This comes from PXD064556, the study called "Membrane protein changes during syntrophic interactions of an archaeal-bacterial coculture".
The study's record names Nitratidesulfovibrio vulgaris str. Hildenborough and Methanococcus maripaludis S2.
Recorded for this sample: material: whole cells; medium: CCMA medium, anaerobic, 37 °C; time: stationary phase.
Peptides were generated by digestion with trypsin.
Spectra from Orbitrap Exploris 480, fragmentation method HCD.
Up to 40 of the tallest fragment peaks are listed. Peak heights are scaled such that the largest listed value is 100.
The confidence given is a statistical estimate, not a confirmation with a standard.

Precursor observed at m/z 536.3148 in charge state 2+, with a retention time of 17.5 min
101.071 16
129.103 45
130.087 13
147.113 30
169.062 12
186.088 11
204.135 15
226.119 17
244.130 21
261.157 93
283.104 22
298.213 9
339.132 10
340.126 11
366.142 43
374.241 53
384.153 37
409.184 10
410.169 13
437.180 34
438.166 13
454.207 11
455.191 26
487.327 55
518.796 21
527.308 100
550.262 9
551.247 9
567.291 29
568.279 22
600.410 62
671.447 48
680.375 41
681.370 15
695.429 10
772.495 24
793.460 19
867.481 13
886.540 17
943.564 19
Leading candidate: QGNTALLINK
Assignment confidence: secure, 99%
Elemental formula: C46H82N14O15
Calculated mass: 1070.6084 Da
Intensity explained: 78%
Bond coverage: 9 of 9
Source protein: Iron-sulfur flavoprotein-related (MMP0500, Q6LZX3)
Protein positions: 13-22
Taxon: Methanococcus maripaludis
Assignments:
101.071: a1+
129.103: y1-H2O+
130.087: y1-NH3+
147.113: y1+
169.062: b2-NH3+
186.088: b2+
244.130: y2-NH3+
261.157: y2+
283.104: b3-NH3+
298.213: int(ALL)
374.241: y3+
384.153: b4-NH3+
454.207: b5-H2O+
455.191: b5-NH3+
487.327: y4+
527.308: p-H2O++
567.291: b6-H2O+
568.279: b6-NH3+
600.410: y5+
671.447: y6+
680.375: b7-H2O+
772.495: y7+
793.460: b8-H2O+
886.540: y8+
943.564: y9+